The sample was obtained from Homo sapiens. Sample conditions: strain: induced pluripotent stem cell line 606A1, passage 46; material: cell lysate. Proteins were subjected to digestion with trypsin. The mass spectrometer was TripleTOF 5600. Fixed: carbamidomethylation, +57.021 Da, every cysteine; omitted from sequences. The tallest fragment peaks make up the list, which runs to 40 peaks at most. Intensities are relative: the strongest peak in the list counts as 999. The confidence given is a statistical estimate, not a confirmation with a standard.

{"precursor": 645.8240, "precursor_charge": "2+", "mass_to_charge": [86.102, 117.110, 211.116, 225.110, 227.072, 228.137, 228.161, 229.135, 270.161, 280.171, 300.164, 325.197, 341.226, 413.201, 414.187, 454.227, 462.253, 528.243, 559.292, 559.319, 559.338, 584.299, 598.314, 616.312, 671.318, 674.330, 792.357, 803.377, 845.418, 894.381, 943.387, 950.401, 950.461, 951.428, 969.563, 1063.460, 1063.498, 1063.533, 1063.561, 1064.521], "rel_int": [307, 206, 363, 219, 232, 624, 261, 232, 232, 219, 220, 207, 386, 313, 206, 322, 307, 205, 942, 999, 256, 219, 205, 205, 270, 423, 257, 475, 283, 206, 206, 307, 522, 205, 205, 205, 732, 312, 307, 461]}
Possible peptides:
#1 VQLFEDPTVDK: 99%
Mods: none; Elemental formula: C58H91N13O20; Calculated monoisotopic mass: 1289.6503 Da; Error: -13.1 ppm; Bond coverage: 6 of 10; Source protein: CDK-activating kinase assembly factor MAT1 (MNAT1, P51948); Residues: 60-70; Protein's organism: Homo sapiens; Observed mass: 1289.633 Da; Order not fixed by the main ion series: V1-Q2, T8-K11
What each peak is: 559.319 y(5), 228.137 b(2), 950.461 y(8), 803.377 y(7), 674.330 y(6), 413.201 internal DPTV, 1063.533 y(9), 462.253 y(4)